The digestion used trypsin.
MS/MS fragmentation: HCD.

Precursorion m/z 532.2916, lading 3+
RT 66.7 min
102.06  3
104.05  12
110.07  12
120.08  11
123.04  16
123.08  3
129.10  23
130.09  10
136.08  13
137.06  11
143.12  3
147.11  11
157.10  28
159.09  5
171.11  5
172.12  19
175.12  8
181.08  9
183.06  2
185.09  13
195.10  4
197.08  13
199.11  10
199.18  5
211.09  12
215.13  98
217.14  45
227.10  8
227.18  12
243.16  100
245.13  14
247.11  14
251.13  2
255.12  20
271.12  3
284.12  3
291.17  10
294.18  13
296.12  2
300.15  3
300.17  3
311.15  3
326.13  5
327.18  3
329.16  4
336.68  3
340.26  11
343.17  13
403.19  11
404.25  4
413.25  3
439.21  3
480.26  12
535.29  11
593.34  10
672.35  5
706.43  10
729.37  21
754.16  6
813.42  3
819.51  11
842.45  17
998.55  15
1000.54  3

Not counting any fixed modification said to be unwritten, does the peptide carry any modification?
No.

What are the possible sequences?
SPEGLLGVLGHMLSGK, 0.99

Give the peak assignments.
147.11 (y1), 291.17 (y3), 404.25 (y4), 535.29 (y5), 672.35 (y6), 336.68 (y6 2+), 729.37 (y7), 842.45 (y8), 998.55 (y10), 185.09 (b2), 129.10 (y1-H2O), 130.09 (y1-NH3), 296.12 (b3-H2O), 157.10 (a2), 284.12 (int(PEG)), 300.15 (int(EGL)), 326.13 (int(GHM)), 439.21 (int(LGHM)), 102.06 (imm E), 104.05 (imm M), 110.07 (imm H)

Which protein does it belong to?
Mediator of RNA polymerase II transcription subunit 24 (med24, Q2PW47, Danio rerio), residues 430 to 445; the same sequence is also encoded elsewhere (other genes: 1).